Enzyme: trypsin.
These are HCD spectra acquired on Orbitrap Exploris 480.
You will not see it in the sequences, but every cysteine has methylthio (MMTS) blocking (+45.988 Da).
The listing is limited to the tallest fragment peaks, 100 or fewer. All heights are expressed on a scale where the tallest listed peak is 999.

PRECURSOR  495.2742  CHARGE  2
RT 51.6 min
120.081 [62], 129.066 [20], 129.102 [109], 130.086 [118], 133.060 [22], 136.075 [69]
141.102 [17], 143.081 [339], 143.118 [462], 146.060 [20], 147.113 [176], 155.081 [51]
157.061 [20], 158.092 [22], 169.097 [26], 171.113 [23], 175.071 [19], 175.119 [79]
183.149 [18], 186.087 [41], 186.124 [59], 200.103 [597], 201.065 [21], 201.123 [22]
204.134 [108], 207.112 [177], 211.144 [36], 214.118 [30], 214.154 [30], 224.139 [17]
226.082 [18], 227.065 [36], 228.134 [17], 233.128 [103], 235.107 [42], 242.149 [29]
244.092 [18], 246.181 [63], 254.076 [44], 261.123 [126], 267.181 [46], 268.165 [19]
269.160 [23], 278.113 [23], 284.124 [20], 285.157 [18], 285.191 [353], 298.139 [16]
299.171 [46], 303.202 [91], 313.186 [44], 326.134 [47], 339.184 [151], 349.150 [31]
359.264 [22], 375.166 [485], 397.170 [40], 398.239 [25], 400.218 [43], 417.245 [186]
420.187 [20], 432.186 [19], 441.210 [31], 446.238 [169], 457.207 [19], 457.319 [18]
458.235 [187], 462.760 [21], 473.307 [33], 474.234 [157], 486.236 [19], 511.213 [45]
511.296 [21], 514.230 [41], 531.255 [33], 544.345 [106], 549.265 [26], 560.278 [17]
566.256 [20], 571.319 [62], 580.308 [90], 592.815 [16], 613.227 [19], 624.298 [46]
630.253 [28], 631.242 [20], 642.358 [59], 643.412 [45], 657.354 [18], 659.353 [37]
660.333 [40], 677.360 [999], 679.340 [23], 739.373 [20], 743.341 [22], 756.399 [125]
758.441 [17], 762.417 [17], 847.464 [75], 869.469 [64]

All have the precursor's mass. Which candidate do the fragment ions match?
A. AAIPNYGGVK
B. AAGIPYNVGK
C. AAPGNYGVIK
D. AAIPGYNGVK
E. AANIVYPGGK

B, namely AAGIPYNVGK.

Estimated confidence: 99%
Fragment annotation: 677.360: y6, 200.103: b3, 375.166: internal PYN, 285.191: y3-H2O, 143.081: b2, 417.245: y4, 147.113: y1, 474.234: internal PYNV, 339.184: y6^2, 130.086: y1-NH3, 129.102: y1-H2O, 204.134: y2, 303.202: y3, 580.308: y5, 847.464: y8, 136.075: immonium Y, 186.124: y2-H2O, 313.186: b4, 400.218: y4-NH3, 660.333: y6-NH3, 531.255: internal PYNVG, 242.149: internal AGI, 268.165: internal GIP